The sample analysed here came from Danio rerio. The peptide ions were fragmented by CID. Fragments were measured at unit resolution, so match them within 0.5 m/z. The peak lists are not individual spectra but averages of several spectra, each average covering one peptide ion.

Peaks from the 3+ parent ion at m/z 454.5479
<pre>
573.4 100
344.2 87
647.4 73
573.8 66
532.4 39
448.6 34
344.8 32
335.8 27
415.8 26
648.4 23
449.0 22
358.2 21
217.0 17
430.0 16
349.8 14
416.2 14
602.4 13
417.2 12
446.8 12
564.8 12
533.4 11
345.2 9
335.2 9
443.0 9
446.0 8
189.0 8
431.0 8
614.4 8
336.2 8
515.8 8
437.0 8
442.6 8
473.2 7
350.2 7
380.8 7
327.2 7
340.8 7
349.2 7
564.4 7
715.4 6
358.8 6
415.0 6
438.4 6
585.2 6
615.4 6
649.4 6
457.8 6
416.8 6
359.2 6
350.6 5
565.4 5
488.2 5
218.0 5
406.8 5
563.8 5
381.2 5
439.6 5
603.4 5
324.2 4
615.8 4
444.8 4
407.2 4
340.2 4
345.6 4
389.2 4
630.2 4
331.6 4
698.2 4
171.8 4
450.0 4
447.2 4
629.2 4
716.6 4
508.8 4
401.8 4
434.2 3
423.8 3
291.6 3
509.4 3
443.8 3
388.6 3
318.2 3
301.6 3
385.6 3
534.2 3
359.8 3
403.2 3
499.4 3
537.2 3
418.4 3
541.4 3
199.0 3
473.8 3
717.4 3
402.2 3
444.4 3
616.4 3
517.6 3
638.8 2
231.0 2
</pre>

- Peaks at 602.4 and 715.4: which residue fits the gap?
  Gap 113.0: leucine or isoleucine (L/I), residue mass 113.1.

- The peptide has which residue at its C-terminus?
  Lysine, written K.

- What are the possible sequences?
  SEDRNIDDAQAK (0.99)

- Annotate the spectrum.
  {"y5": 532.4, "y6": 647.4, "y9^2+": 515.8, "b2": 217.0, "b4": 488.2, "b5": 602.4, "b6": 715.4, "b6^2+": 358.2, "b7^2+": 415.8, "prec-H2O^3+": 448.6, "y5 iso1": 533.4, "b5 iso1": 603.4, "y6 iso1": 648.4, "b6 iso1": 716.6}